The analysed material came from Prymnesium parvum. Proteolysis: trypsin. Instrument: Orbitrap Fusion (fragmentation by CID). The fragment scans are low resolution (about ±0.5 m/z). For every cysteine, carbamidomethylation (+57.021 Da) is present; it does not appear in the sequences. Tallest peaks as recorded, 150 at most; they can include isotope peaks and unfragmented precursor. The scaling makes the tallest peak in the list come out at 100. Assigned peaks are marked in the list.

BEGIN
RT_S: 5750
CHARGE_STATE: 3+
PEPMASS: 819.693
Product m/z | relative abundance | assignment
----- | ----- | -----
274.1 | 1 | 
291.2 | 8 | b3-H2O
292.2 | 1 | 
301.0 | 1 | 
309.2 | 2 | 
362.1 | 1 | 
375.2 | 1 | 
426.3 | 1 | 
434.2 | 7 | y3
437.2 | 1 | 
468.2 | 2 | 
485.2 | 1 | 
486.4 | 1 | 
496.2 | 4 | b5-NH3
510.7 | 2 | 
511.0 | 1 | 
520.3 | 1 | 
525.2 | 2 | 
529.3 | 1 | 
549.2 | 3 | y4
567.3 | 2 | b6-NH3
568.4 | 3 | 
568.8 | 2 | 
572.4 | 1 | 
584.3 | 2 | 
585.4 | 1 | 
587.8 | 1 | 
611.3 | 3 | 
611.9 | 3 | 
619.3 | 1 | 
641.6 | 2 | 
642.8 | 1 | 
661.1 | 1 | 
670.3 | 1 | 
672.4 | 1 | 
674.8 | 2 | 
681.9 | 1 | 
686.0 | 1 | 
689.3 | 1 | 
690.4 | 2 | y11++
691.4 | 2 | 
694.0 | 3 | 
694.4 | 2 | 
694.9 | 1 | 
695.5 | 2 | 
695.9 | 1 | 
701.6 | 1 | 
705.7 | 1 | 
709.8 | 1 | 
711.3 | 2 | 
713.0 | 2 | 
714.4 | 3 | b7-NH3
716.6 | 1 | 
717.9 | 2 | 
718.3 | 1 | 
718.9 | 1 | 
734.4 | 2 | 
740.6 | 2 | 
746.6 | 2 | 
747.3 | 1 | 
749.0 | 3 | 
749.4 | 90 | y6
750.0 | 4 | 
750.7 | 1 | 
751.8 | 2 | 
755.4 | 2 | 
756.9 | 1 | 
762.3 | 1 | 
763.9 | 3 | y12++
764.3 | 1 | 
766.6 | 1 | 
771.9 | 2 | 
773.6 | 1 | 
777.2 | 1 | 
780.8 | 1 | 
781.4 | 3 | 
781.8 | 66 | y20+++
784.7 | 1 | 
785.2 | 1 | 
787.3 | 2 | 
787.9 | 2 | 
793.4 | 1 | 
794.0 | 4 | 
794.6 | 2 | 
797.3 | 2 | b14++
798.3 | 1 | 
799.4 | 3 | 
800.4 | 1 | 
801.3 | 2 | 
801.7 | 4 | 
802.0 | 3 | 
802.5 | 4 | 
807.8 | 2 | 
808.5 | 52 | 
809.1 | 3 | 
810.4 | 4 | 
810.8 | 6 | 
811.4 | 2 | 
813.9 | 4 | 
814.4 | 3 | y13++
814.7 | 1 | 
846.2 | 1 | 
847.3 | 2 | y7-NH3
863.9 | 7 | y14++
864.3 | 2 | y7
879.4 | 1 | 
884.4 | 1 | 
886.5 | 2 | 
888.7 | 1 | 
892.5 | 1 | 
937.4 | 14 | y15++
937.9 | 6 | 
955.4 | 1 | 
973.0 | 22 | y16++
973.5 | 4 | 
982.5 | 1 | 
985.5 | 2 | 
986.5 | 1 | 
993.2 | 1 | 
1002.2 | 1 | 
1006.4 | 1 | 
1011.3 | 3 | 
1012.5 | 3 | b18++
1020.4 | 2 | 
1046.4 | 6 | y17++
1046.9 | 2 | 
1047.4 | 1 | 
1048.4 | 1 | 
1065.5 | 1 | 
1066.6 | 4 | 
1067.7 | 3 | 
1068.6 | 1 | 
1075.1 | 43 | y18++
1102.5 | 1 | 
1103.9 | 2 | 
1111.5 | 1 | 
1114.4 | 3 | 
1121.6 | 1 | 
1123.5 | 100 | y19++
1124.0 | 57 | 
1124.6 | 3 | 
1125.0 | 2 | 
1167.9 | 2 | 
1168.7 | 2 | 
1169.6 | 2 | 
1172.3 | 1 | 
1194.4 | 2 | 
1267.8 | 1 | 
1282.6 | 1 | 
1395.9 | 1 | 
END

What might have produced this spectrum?
* NPPGFAFVTFEDDRDAEDCVR (99%)